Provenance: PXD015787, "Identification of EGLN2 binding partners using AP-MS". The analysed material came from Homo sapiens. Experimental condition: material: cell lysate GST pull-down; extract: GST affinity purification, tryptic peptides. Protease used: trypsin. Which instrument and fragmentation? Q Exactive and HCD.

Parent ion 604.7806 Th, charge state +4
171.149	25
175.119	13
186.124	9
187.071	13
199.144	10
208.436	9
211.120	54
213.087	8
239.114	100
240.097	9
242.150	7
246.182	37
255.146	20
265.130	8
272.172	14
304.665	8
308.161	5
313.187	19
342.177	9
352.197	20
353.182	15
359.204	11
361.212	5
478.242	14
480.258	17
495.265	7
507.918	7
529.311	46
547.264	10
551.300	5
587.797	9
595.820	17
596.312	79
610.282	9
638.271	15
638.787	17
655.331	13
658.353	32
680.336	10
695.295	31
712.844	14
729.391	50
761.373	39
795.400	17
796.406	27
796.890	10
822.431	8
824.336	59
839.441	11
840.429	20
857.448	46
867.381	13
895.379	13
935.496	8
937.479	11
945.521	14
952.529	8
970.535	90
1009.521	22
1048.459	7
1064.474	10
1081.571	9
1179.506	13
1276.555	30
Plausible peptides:
1. (cam)-RYTC(cam)GEAPDYDRSQWLDVK - likely
Precursor neutral mass: 2415.093 Da
Assigned peaks:
171.149	25 unassigned
175.119	13 unassigned
186.124	9 unassigned
187.071	13 unassigned
199.144	10 unassigned
208.436	9 unassigned
211.120	54 unassigned
213.087	8 unassigned
239.114	100 unassigned
240.097	9 unassigned
242.150	7 unassigned
246.182	37 y2
255.146	20 unassigned
265.130	8 unassigned
272.172	14 unassigned
304.665	8 unassigned
308.161	5 unassigned
313.187	19 unassigned
342.177	9 unassigned
352.197	20 unassigned
353.182	15 unassigned
359.204	11 unassigned
361.212	5 y3
478.242	14 b3
480.258	17 unassigned
495.265	7 unassigned
507.918	7 y12 3+
529.311	46 unassigned
547.264	10 unassigned
551.300	5 unassigned
587.797	9 unassigned
595.820	17 unassigned
596.312	79 unassigned
610.282	9 a4
638.271	15 b4
638.787	17 unassigned
655.331	13 y10 2+
658.353	32 unassigned
680.336	10 unassigned
695.295	31 b5
712.844	14 y11 2+
729.391	50 unassigned
761.373	39 y12 2+
795.400	17 unassigned
796.406	27 unassigned
796.890	10 y13 2+
822.431	8 unassigned
824.336	59 b6
839.441	11 unassigned
840.429	20 unassigned
857.448	46 y7-H2O
867.381	13 a7
895.379	13 b7
935.496	8 unassigned
937.479	11 unassigned
945.521	14 unassigned
952.529	8 unassigned
970.535	90 unassigned
1009.521	22 unassigned
1048.459	7 unassigned
1064.474	10 unassigned
1081.571	9 unassigned
1179.506	13 unassigned
1276.555	30 unassigned